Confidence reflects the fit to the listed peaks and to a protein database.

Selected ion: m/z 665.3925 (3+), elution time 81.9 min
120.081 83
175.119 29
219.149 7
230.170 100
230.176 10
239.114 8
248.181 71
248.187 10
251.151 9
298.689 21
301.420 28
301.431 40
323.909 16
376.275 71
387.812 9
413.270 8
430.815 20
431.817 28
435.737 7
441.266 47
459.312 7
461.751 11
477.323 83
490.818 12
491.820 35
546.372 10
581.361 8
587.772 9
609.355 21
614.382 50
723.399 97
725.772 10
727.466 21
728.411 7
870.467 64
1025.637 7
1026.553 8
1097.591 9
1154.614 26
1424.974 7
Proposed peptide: [TMT6plex]-PNPANFVGAGIIHTK[TMT6plex], 99%
Modified residues: a TMT 6/10/11-plex tag on the N-terminus and a TMT 6/10/11-plex tag on K15; Calculated mass: 1993.1515 Da; Precursor mass error: +2.1 ppm; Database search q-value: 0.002; Protein: AP-2 complex subunit alpha-2 (Ap2a2, P17427); Location: 882-896; Neutral mass: 1993.156 Da
Ion assignments:
120.081 83 imm. F
175.119 29 ?
219.149 7 ?
230.170 100 tag ion
230.176 10 ?
239.114 8 internal-HT
248.181 71 ?
248.187 10 ?
251.151 9 internal-IH
298.689 21 y(3)-H2O^2
301.420 28 ?
301.431 40 ?
323.909 16 ?
376.275 71 y(1)
387.812 9 ?
413.270 8 a(2)
430.815 20 ?
431.817 28 ?
435.737 7 ?
441.266 47 b(2)
459.312 7 y(2)-H2O
461.751 11 ?
477.323 83 y(2)
490.818 12 ?
491.820 35 ?
546.372 10 ?
581.361 8 a(4)
587.772 9 ?
609.355 21 b(4)
614.382 50 y(3)
723.399 97 b(5)
725.772 10 ?
727.466 21 y(4)
728.411 7 ?
870.467 64 b(6)
1025.637 7 y(8)
1026.553 8 b(8)
1097.591 9 b(9)
1154.614 26 b(10)
1424.974 7 ?

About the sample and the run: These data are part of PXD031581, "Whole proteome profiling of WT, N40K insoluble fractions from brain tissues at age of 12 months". The biological source of the sample is Mus musculus. Insoluble proteome of hippocampus from 12-month-old wild-type and N40K transgenic mice (splicing-related Alzheimer's disease model) was profiled to find protein changes in insoluble fractions. Samples were TMT-multiplexed and fractionated by basic pH reverse-phase chromatography before LC-MS/MS. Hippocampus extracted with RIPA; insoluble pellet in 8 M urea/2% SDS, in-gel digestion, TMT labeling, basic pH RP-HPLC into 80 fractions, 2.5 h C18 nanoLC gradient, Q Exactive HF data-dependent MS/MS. Proteolytic enzyme: trypsin. Instrument: Q Exactive HF, HCD.